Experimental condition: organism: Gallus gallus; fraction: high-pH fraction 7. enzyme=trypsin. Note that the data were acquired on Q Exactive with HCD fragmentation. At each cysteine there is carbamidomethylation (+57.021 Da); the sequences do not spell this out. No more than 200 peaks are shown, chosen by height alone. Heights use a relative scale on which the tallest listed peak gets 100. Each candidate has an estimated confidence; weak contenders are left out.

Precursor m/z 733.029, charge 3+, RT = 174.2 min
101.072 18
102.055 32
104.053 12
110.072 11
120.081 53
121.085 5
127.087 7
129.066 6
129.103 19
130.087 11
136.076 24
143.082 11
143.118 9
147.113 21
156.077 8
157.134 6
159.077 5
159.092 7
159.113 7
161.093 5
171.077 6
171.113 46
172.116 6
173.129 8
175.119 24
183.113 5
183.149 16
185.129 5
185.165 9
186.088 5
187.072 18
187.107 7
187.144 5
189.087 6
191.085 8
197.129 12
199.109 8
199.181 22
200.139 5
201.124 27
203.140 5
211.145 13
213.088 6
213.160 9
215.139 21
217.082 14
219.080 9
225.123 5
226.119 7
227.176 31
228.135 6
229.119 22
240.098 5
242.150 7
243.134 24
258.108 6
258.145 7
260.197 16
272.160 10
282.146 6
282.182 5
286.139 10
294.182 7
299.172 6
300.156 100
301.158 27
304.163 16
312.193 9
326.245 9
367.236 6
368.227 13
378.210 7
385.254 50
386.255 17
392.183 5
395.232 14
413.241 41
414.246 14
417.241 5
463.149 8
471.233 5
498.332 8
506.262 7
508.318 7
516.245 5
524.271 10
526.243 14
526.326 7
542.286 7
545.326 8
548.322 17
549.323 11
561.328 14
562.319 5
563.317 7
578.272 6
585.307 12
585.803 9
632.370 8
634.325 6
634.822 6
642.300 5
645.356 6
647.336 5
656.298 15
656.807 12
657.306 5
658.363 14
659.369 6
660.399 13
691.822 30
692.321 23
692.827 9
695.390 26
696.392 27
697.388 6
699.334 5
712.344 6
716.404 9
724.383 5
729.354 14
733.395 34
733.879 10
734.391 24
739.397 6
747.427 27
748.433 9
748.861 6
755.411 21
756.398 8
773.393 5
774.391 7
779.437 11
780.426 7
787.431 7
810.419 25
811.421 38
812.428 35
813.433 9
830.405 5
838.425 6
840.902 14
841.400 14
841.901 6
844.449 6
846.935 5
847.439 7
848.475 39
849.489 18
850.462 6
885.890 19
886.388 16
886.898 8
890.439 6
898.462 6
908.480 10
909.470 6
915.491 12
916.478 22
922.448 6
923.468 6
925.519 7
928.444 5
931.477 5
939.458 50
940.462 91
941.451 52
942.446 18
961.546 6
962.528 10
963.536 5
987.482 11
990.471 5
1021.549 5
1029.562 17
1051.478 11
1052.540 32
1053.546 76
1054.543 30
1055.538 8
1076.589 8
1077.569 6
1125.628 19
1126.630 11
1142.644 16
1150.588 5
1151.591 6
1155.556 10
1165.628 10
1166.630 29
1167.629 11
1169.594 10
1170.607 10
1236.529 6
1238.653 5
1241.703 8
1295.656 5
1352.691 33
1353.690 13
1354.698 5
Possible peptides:
#1 SMSGLQGITDMDITSVSDVLK: 90%
Mods: none; Calculated monoisotopic mass: 2196.0654 Da; Explained intensity: 9%; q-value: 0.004; Termini: one end was not made by the enzyme; Order not fixed by the main ion series: S1-M2, S3-I8, T9-M11, S17-V19
Ions assigned: 101.07 immonium Q; 104.05 immonium M; 129.10 y1-H2O; 130.09 y1-NH3; 147.11 y1; 191.09 a2; 219.08 b2; 260.20 y2; 272.16 y5-H2O 2+; 561.33 y5; 660.40 y6; 747.43 y7; 748.43 y7 iso1; 774.39 b8; 848.48 y8; 909.47 y17-NH3 2+; 1076.59 y10; 1236.53 b12